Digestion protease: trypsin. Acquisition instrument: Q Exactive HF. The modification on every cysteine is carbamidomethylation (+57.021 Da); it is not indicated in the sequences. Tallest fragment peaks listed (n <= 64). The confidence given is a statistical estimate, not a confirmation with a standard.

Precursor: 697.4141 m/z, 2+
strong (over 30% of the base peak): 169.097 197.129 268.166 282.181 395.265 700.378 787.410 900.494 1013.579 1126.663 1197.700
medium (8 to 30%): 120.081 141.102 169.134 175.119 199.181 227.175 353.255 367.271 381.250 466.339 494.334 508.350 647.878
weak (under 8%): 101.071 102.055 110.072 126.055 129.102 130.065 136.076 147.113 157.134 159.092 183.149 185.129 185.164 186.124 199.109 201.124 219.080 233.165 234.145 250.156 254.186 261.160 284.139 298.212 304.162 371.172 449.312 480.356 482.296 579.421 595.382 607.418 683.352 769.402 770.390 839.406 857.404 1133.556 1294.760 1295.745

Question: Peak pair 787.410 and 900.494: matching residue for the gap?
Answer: The interval measures 113.084 and matches leucine or isoleucine (L/I), residue mass 113.084.

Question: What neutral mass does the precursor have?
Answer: 1392.814 Da, i.e. (m/z − 1.00728) × 2.

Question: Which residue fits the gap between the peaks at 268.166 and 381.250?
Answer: The gap is 113.084, which matches leucine or isoleucine (L/I), residue mass 113.084.

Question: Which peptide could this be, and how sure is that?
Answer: VPAILISPWIER
Conf.: 99%

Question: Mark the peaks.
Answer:
175.119 y1 +R
304.162 y2 +E
700.378 y5 +PWI
787.410 y6 +S
900.494 y7 +I
1013.579 y8 +L
1126.663 y9 +I
1197.700 y10 +A
1294.760 y11 +P
647.878 y11++
197.129 b2 +VP
268.166 b3 +A
381.250 b4 +I
494.334 b5 +L
607.418 b6 +I
683.352 y5-NH3
769.402 y6-H2O
770.390 y6-NH3
250.156 b3-H2O
169.134 a2
353.255 a4
466.339 a5
579.421 a6
141.102 internal PA-CO
157.134 internal AI-CO
169.097 internal PA
185.129 internal AI
199.181 internal IL-CO
201.124 internal IS
227.175 internal IL
282.181 internal PAI
284.139 internal PW
298.212 internal AIL
371.172 internal SPW
395.265 internal PAIL
508.350 internal PAILI
595.382 internal PAILIS
102.055 Imm-E
159.092 Imm-W

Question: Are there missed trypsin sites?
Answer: Zero missed sites.

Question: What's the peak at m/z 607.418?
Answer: The peak at m/z 607.418 is the ion b6, which here means the first 6 residues (VPAILI), charge 1+.

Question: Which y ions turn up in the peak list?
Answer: y1, y2, y5, y6, y7, y8, y9, y10 and y11.

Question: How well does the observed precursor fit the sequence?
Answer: Calculated m/z 697.4137 implies an error of +0.5 ppm.